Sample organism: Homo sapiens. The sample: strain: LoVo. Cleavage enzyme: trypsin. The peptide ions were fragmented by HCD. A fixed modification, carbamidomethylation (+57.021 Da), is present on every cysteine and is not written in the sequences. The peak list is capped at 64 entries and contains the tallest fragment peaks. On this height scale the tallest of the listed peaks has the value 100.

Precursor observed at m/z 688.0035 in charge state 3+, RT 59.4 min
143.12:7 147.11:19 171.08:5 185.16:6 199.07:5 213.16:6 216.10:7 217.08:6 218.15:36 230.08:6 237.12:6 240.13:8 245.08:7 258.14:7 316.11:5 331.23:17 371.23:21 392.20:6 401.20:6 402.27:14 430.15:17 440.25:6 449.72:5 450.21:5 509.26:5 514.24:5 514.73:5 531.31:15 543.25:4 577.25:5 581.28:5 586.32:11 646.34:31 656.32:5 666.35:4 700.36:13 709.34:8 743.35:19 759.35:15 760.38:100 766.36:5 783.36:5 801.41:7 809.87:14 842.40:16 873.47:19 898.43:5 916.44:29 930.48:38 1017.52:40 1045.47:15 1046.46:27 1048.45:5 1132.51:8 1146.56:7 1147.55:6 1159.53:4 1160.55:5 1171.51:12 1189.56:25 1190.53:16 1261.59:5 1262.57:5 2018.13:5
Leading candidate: KELSQNTDESGLNDEAIAK (99%)
Mods: none; Monoisotopic mass: 2060.9862 Da; Matched intensity: 74%; Protein: Replication factor C subunit 1 (RFC1, P35251); Position in protein: 187-205; Order not fixed by the main ion series: K1-E2, S4-Q5
Fragment annotation: 147.11 [y1]; 199.07 [internal TD-H2O]; 216.10 [internal SQ]; 217.08 [internal TD]; 218.15 [y2]; 230.08 [internal ND]; 240.13 [b2-H2O]; 245.08 [internal DE]; 258.14 [b2]; 316.11 [internal DEA]; 331.23 [y3]; 371.23 [b3]; 392.20 [b7-H2O 2+]; 401.20 [b7 2+]; 402.27 [y4]; 430.15 [internal NDEA]; 440.25 [b4-H2O]; 449.72 [b8-H2O 2+]; 450.21 [b8-NH3 2+]; 509.26 [y10 2+]; 514.24 [b9-H2O 2+]; 514.73 [b9-NH3 2+]; 531.31 [y5]; 586.32 [b5]; 646.34 [y6]; 700.36 [b6]; 743.35 [y7-NH3]; 760.38 [y7]; 766.36 [b14 2+]; 801.41 [b7]; 873.47 [y8]; 898.43 [b8-H2O]; 916.44 [b8]; 930.48 [y9]; 1017.52 [y10]; 1045.47 [b9]; 1132.51 [b10]; 1146.56 [y11]; 1171.51 [b11-H2O]; 1261.59 [y12]